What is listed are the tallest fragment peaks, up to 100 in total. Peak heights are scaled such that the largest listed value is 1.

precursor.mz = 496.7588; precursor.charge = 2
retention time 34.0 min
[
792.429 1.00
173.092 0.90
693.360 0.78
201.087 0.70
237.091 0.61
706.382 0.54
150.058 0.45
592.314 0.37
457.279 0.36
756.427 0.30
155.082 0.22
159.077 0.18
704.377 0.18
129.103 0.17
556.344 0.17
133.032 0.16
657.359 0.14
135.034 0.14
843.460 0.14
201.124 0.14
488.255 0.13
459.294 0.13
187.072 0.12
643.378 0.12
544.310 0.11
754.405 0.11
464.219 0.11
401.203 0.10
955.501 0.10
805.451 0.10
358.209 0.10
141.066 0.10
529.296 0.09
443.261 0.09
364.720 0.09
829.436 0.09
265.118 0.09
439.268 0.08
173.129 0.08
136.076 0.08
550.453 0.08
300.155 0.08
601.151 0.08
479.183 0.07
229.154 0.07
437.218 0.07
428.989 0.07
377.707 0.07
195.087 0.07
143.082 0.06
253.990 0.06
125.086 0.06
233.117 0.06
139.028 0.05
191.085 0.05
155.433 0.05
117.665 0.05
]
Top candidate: AEVTKQVSM [0.99]
Calculated monoisotopic mass: 991.5008 Da; Error: +2.2 ppm; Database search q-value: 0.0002; Source protein: Huntingtin-interacting protein 1 (HIP1, O00291); Residues: 490-498; Protein's organism: Homo sapiens; Observed mass: 991.503 Da
Interpreted peaks: 150.058 y(1)+; 173.092 a(2)+; 173.129 int. VT-CO; 201.087 b(2)+; 201.124 int. VT; 237.091 y(2)+; 300.155 b(3)+; 358.209 int. TKQ; 401.203 b(4)+; 443.261 int. KQVS; 457.279 int. VTKQ; 464.219 y(4)+; 529.296 b(5)+; 592.314 y(5)+; 657.359 b(6)+; 693.360 y(6)+; 756.427 b(7)+; 792.429 y(7)+; 843.460 b(8)+

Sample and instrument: Taxon: Homo sapiens. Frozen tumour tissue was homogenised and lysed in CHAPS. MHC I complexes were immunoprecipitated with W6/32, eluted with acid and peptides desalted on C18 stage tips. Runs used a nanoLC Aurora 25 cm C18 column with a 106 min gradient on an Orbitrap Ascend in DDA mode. Recorded for this sample: material: primary tumor tissue (large intestine); clinical group: colorectal adenocarcinoma; extract: HLA class I peptides (W6/32 immunoprecipitation). Measurement was carried out with no protease digestion. The peptides were measured on Orbitrap Ascend.